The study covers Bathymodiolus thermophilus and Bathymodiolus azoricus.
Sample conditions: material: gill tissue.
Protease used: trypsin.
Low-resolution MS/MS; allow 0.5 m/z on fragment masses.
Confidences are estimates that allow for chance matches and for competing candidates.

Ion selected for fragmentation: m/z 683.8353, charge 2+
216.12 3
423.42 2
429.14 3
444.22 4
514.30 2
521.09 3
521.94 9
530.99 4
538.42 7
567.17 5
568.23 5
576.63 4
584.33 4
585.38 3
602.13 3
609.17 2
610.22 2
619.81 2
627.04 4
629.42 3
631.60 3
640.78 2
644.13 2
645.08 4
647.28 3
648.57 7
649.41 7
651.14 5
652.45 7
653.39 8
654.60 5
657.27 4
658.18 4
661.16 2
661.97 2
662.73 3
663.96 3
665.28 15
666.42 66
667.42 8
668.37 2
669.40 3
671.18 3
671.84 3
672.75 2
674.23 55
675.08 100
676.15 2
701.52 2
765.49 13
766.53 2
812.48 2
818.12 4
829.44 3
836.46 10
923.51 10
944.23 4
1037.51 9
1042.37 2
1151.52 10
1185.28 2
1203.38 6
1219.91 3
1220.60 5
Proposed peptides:
  NTNNSAVQDYIK	0.99
PTMs: none | Molecular formula: C57H91N17O22 | Calculated mass: 1365.6525 Da | Mass error: +2.6 ppm | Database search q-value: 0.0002
Peak assignments: y_3 +YIK = 423.42, y_4 +D = 538.42, y_5 +Q = 666.42, y_6 +V = 765.49, y_7 +A = 836.46, y_8 +S = 923.51, y_9 +N = 1037.51, y_10 +N = 1151.52, b_2 +NT = 216.12, b_4 +NN = 444.22, b_8 = 829.44, b_11 +DYI = 1220.60, y_5-NH3 = 649.41, b_5-NH3 = 514.30, b_6-H2O = 584.33, b_8-NH3 = 812.48, prec-H2O++ = 675.08, y_5 13C = 667.42, y_6 13C = 766.53